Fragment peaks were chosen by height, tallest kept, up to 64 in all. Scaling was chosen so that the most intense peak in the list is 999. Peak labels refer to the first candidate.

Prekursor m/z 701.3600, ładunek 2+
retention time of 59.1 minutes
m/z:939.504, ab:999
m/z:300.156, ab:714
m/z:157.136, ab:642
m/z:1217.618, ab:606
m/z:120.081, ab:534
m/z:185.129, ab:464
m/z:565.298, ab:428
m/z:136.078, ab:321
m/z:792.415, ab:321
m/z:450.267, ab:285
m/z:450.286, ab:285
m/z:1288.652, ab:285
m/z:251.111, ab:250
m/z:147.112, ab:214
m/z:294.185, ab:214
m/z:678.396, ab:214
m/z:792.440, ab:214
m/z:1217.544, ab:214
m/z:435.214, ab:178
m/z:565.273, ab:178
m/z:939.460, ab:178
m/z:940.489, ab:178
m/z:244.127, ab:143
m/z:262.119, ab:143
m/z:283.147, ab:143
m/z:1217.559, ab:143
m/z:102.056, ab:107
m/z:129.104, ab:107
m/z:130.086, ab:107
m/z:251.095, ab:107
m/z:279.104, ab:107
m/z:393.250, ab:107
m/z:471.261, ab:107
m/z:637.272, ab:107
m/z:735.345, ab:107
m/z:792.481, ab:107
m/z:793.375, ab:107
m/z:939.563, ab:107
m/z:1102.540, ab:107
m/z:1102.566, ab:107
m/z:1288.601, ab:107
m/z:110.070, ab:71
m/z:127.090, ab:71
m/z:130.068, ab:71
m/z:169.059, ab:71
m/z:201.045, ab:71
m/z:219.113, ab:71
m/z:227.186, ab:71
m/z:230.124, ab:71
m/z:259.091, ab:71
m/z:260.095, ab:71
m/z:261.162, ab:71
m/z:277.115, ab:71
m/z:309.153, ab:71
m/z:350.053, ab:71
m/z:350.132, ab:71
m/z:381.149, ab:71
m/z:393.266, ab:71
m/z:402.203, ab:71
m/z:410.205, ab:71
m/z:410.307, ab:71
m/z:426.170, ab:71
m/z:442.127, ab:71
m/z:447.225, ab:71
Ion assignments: 147.112 [y1 +K] | 294.185 [y2 +F] | 393.250 [y3 +V] | 450.267 [y4 +G] | 565.298 [y5 +D] | 792.415 [y7 +NI] | 939.504 [y8 +F] | 1102.566 [y9 +Y] | 1288.601 [y11 +AD] | 185.129 [b2 +LA] | 300.156 [b3 +D] | 129.104 [y1-H2O] | 130.086 [y1-NH3] | 157.136 [a2] | 262.119 [internal FN] | 426.170 [internal DYF] | 120.081 [imm F] | 136.078 [imm Y]
Match: LADYFNIDGVFK
Estimated probability: 0.99
Mods: none
Formula: C67H96N14O19
Calculated monoisotopic mass: 1400.6976 Da
Cleavages seen: 10 of 11
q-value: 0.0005
Observed mass: 1400.705 Da
Residues the ladder does not order: N6-I7

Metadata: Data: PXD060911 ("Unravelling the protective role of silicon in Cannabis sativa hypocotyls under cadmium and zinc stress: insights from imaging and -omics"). Sample species: Cannabis sativa. Experimental condition: material: hypocotyl; treatment: cadmium + silicon. The protease here was trypsin. Setup: TripleTOF 6600, CID.